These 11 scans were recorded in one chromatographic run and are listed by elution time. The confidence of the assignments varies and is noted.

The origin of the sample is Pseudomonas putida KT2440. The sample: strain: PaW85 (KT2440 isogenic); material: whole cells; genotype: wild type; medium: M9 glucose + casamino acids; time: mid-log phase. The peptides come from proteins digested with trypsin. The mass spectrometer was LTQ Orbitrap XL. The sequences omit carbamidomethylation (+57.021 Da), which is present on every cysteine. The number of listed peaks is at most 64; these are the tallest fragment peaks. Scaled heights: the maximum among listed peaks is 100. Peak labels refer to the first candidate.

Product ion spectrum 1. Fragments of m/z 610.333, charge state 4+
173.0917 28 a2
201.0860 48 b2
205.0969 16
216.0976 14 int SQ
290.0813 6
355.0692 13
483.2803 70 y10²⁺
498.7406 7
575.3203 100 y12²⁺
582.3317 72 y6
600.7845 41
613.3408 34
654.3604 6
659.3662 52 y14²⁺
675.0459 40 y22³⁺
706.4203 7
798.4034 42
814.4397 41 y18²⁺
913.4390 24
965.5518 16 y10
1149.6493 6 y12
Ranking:
  AESQPVAKPAAAPAPSPASKPAAAPR (very likely)

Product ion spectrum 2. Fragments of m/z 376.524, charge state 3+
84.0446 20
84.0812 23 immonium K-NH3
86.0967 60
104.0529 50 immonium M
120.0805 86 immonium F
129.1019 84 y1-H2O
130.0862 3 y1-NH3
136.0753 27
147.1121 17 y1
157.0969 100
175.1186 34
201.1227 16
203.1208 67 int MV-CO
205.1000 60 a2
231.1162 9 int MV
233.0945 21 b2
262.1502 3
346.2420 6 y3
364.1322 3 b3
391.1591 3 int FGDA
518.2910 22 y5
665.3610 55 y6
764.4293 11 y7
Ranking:
  TMMVFGDAKK (near certain)

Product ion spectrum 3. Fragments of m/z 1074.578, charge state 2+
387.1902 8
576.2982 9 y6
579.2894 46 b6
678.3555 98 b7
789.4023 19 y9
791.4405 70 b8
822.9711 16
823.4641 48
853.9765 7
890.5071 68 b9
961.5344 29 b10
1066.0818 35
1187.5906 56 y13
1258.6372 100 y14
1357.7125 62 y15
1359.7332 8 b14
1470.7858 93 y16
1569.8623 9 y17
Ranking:
  IGGDVHVLVAGQNVGGVAESAAK (very likely)

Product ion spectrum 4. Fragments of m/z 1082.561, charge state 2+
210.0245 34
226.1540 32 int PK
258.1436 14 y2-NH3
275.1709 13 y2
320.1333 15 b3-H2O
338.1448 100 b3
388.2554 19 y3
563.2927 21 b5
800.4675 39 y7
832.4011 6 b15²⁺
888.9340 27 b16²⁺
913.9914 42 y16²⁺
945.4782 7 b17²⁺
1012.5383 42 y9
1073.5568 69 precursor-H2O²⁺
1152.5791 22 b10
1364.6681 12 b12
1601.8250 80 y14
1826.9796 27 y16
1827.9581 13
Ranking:
  EAHPKPFMTLPDGQNLIQK (very likely)

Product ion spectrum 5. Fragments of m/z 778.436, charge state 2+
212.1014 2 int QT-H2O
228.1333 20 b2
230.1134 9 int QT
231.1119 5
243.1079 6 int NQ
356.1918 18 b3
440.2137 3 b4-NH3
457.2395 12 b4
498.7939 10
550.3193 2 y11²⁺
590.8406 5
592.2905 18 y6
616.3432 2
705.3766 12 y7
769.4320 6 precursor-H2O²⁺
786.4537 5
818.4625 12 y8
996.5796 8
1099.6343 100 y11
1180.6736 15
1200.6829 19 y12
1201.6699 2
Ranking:
  LNQTPALLLSGDVSK (very likely)

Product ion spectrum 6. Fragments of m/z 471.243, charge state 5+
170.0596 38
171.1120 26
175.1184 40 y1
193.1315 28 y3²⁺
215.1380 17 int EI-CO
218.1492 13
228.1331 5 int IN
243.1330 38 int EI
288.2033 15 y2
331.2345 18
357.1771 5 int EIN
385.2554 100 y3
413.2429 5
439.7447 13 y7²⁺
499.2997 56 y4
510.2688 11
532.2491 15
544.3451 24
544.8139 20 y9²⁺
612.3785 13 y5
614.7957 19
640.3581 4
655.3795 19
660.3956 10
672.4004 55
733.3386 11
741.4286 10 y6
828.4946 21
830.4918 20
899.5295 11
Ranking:
  WWDRESEFKPLHEINPLR (very likely)

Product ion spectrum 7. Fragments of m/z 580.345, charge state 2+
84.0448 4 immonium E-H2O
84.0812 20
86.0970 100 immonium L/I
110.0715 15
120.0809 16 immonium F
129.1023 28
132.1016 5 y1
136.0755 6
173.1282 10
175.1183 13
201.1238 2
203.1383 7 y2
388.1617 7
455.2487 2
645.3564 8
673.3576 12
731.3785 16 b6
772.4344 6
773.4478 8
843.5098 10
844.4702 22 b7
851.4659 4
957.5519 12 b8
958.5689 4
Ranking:
  VRFEAQLLAL (very likely)

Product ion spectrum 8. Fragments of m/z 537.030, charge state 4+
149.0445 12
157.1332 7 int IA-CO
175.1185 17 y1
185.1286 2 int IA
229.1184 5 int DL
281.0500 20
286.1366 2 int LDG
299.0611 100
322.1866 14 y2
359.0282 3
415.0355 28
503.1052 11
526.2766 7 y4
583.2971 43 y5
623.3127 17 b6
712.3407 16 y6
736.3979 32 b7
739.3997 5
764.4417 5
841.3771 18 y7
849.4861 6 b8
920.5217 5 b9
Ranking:
  VIHSADLIALDGVEEGGFFR (near certain)

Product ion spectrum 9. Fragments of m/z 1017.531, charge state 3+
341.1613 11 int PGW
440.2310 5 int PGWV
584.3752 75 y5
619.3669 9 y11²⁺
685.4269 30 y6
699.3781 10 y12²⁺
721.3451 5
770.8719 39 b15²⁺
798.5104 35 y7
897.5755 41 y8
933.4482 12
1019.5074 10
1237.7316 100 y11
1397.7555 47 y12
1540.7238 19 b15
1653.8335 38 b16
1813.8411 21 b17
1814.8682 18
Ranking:
  VVGLETATSHVTCNAICPGWVLTPLVQK (very likely)

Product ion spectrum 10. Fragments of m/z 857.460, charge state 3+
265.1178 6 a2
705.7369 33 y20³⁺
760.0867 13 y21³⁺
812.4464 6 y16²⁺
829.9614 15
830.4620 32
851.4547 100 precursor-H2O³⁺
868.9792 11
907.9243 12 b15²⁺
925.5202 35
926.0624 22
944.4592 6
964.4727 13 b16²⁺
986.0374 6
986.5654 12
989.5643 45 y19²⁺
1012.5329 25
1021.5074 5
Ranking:
  EYYHQLIARPADLEDILLAGAAK (toss-up)

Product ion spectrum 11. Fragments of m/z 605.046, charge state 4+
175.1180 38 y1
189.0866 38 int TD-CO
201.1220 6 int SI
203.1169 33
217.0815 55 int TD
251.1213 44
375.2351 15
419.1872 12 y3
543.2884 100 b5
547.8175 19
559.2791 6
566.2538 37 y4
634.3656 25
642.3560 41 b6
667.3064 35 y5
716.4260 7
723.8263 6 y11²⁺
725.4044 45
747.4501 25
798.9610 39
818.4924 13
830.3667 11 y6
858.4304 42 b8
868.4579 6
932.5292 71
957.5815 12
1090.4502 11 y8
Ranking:
  RSIGEVTDIVEKEMYTFEDR (near certain)